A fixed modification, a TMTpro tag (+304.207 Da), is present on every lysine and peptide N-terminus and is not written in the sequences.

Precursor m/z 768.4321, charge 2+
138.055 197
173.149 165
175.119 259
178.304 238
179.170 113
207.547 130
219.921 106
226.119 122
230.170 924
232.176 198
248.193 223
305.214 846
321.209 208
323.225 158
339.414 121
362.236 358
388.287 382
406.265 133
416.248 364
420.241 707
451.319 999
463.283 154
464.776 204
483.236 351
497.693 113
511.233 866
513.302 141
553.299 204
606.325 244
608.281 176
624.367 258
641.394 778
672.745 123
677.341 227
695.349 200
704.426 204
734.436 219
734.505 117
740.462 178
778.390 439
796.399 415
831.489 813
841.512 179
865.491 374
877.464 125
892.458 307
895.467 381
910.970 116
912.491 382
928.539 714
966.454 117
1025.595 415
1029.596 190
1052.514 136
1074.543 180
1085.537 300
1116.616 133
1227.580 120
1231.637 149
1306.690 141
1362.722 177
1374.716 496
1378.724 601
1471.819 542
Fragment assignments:
451.319 → y_1 +K
641.394 → y_2 +W(+3.99)
740.462 → y_3 +V
841.512 → y_4 +T
928.539 → y_5 +S
464.776 → y_5++
1029.596 → y_6 +T
1116.616 → y_7 +S
420.241 → b_1 +D
695.349 → b_4 +STS
796.399 → b_5 +T
895.467 → b_6 +V
1085.537 → b_7 +W(+3.99)
624.367 → y_2-NH3
677.341 → b_4-H2O
778.390 → b_5-H2O
877.464 → b_6-H2O
305.214 → whole tag
Ranked matches:
1. DSTSTVW(+3.99)K	0.90
Modifications: oxidation to kynurenine on W7; Elemental formula: C55[13C]14H112N12[15N]4O22; Share of listed intensity explained: 37%; Bond coverage: 7 of 7; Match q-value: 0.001; Species: Mus musculus; Residues the ladder does not order: none

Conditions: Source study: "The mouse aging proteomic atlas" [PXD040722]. This sample is of Mus musculus origin. The sample: strain: C57BL/6J; genotype: wild type; mixed in run: ages 6, 15, 24 and 30 months. Proteolytic enzyme: trypsin. The mass spectrometer used for acquisition was Orbitrap Fusion Lumos.